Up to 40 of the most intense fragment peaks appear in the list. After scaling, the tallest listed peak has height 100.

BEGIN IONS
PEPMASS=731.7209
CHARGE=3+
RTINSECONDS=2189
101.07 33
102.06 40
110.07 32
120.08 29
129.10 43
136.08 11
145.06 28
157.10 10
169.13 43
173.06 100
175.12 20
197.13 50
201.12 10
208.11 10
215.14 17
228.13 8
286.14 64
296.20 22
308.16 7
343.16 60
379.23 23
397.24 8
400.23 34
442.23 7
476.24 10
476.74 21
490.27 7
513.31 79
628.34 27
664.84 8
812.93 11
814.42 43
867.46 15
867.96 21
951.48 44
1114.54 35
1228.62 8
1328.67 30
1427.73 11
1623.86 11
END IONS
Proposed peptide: (+43.01)-ELGVQPVVTLYHWDLPQR - 99%
Chemical formula: C101H153N27O28 | Monoisotopic mass: 2192.1378 Da | Bond coverage: 14 of 17 | Source protein: Klotho (KL, Q9UEF7) | Order not shown by the fragments: P6-V7, T9-L10, P16-Q17
Peak labels:
- y(1), 175.12
- y(3), 400.23
- y(4), 513.31
- y(5), 628.34
- y(6), 814.42
- y(7), 951.48
- y(7) 2+, 476.24
- y(8), 1114.54
- y(10), 1328.67
- y(10) 2+, 664.84
- y(11), 1427.73
- y(13), 1623.86
- b(1), 173.06
- b(2), 286.14
- b(3), 343.16
- b(4), 442.23
- y(14)-H2O 2+, 867.46
- y(14)-NH3 2+, 867.96
- a(1), 145.06
- internal GV-CO, 129.10
- internal GV, 157.10
- internal PV-CO, 169.13
- internal PV, 197.13
- internal VT, 201.12
- internal TL, 215.14
- internal VQ, 228.13
- internal PVV, 296.20
- internal PVVT, 397.24
- Imm-Q, 101.07
- Imm-E, 102.06
- Imm-H, 110.07
- Imm-Y, 136.08

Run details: The biological material was derived from Homo sapiens. Conditions of this sample: method: PRM, Q Exactive, gel band 75-150 kDa; material: recombinant human full-length alpha-Klotho protein (control). Proteins were subjected to digestion with trypsin. Which fragmentation method? HCD.